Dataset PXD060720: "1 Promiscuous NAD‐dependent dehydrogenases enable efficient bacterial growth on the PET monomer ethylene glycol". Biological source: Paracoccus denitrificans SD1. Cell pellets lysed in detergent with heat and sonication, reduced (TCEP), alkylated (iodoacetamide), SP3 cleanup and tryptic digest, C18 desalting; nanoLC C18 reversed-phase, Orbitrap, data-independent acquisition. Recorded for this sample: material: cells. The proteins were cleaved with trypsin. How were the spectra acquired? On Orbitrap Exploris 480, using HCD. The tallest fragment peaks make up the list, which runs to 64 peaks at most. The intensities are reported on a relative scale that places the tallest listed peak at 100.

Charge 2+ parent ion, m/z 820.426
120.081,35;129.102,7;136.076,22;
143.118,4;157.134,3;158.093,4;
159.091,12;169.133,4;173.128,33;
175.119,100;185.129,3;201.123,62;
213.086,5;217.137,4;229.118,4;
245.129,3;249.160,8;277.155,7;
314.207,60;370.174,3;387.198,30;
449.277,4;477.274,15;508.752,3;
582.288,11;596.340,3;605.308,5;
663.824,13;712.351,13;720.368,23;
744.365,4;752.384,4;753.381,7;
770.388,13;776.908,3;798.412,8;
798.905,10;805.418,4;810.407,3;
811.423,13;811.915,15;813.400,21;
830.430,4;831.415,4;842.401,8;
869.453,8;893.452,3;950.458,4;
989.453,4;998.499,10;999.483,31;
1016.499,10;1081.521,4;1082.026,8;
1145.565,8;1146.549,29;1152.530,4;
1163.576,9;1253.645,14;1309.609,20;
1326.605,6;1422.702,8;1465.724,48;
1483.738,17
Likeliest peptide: SLLYFWTWRPDR
Confidence: 0.90
Could also be: none close
Chemical formula: C80H110N20O18 | Theoretical neutral mass: 1638.8307 Da | Bond coverage: 8 of 11 | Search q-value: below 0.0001 | Source protein: Signal peptidase I (Pden_0420, A1AZ40) | Position in protein: 246-257 | Neutral mass: 1638.837 Da
Explained peaks: 120.081 is imm(F), 136.076 is imm(Y), 158.093 is y1-NH3+, 159.091 is imm(W), 173.128 is a2+, 175.119 is y1+, 201.123 is b2+, 213.086 is internal PD, 249.160 is internal LY-CO, 277.155 is internal LY, 314.207 is b3+, 370.174 is y3-NH3+, 387.198 is y3+, 449.277 is a4+, 477.274 is b4+, 508.752 is y7++, 582.288 is y8++, 663.824 is y9++, 712.351 is y5-NH3+, 720.368 is y10++, 776.908 is y11++, 810.407 is b6+, 811.423 is prec-H2O++, 811.915 is prec-NH3++, 813.400 is y6-NH3+, 830.430 is y6+, 893.452 is b7-H2O+, 998.499 is y7-H2O+, 999.483 is y7-NH3+, 1016.499 is y7+, 1145.565 is y8-H2O+, 1146.549 is y8-NH3+, 1163.576 is y8+, 1253.645 is b9+, 1309.609 is y9-NH3+, 1422.702 is y10-NH3+, 1465.724 is b11+